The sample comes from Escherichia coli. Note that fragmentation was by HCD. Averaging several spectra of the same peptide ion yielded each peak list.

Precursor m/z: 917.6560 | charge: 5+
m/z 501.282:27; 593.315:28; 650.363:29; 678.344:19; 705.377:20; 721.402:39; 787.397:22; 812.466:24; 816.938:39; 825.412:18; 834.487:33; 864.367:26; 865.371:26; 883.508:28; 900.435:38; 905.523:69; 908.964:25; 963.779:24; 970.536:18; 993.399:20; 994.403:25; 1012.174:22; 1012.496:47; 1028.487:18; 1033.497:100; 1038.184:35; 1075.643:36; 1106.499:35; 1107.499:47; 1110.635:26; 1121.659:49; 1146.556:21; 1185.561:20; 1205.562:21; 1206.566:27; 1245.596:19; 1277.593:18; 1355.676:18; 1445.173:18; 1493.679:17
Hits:
* VRQDTVLASNTSTIPISELANALERPENFC(+57.02)GM(+15.99)HFFNPVHR 60%
Peak assignments: 1033.497 y26+++, 883.508 b8+, 593.315 b11++, 812.466 b7+, 678.344 b13-H2O++, 970.536 b9+, 1355.676 b13-H2O+